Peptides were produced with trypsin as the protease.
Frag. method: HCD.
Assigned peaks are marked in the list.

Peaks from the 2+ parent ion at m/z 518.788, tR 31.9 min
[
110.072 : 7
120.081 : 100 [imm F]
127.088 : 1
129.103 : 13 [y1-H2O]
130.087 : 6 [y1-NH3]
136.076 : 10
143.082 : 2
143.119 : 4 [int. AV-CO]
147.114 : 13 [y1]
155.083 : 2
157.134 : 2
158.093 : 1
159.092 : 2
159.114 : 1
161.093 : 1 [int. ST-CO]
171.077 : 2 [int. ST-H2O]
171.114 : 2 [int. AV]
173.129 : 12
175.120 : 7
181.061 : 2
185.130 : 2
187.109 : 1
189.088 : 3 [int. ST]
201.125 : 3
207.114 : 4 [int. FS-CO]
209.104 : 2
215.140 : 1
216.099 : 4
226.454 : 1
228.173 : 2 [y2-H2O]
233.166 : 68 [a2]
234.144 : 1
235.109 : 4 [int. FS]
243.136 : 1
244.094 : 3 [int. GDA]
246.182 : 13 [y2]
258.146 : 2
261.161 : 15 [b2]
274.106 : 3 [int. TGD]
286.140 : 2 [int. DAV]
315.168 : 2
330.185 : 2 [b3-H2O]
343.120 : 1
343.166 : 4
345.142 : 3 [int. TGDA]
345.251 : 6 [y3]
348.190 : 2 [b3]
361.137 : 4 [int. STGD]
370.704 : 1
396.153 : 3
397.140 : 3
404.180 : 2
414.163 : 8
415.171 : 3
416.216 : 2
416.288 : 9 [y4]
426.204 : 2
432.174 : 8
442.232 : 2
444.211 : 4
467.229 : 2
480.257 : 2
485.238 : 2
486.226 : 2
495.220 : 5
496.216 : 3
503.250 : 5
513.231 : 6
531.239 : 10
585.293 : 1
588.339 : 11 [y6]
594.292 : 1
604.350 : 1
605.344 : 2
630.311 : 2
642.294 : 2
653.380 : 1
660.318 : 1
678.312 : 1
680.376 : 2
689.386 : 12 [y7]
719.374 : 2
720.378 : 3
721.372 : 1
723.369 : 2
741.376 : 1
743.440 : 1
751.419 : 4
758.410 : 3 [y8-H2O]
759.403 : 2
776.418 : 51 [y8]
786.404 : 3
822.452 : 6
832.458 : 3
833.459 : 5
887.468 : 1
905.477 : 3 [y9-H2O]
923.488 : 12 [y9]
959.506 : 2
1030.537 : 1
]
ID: LFSTGDAVVK
ID confidence: high
Chemical formula: C47H77N11O15 | Cleavages seen: 8 of 9 | Precursor neutral mass: 1035.561 Da | Termini: one end was not made by the enzyme